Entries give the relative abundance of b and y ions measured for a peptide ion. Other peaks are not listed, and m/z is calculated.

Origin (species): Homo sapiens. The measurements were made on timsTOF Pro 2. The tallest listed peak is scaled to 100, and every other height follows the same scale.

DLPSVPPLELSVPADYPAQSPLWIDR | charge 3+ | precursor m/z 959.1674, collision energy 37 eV
[
#1 290.146(92) [y2]
#2 326.171(21) [b3]
#3 400.227(85) [y6^2]
#4 403.230(89) [y3]
#5 413.203(19) [b4]
#6 512.271(60) [b5]
#7 589.309(52) [y4]
#8 591.817(67) [y10^2]
#9 609.324(40) [b6]
#10 702.393(28) [y5]
#11 706.377(7) [b7]
#12 799.446(47) [y6]
#13 814.907(67) [y14^2]
#14 864.441(71) [y15^2]
#15 886.478(18) [y7]
#16 948.504(46) [b9]
#17 964.499(96) [y17^2]
#18 1014.537(8) [y8]
#19 1061.588(41) [b10]
#20 1085.563(46) [y19^2]
#21 1085.574(36) [y9]
#22 1148.620(60) [b11]
#23 1182.615(21) [y21^2]
#24 1182.627(100) [y10]
#25 1232.150(48) [y22^2]
#26 1247.688(44) [b12]
#27 1275.666(44) [y23^2]
#28 1324.192(50) [y24^2]
#29 1345.690(27) [y11]
#30 1460.717(41) [y12]
#31 1628.807(22) [y14]
]

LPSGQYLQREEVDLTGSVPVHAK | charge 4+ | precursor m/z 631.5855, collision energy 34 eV
[
#1 276.169(69) [y5^2]
#2 355.209(26) [y3]
#3 448.253(47) [y9^2]
#4 483.256(26) [b5]
#5 551.330(53) [y5]
#6 646.320(41) [b6]
#7 650.398(38) [y6]
#8 651.328(39) [b11^2]
#9 737.430(16) [y7]
#10 758.376(100) [b13^2]
#11 794.452(18) [y8]
#12 893.952(51) [b16^2]
#13 895.500(18) [y9]
#14 1123.611(5) [y11]
]

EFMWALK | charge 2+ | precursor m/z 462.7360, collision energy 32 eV
[
#1 260.197(100) [y2]
#2 331.234(96) [y3]
#3 517.313(49) [y4]
#4 648.354(52) [y5]
#5 795.422(29) [y6]
]

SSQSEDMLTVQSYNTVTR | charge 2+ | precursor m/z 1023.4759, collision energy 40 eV
[
#1 276.167(94) [y2]
#2 303.130(100) [b3]
#3 476.283(36) [y4]
#4 590.326(29) [y5]
#5 634.231(83) [b6]
#6 765.272(70) [b7]
#7 840.421(49) [y7]
#8 878.356(87) [b8]
#9 968.480(68) [y8]
#10 979.404(56) [b9]
#11 1067.548(53) [y9]
#12 1078.472(17) [b10]
#13 1168.596(45) [y10]
#14 1206.531(70) [b11]
#15 1281.680(39) [y11]
#16 1293.563(57) [b12]
#17 1412.720(39) [y12]
#18 1456.626(61) [b13]
]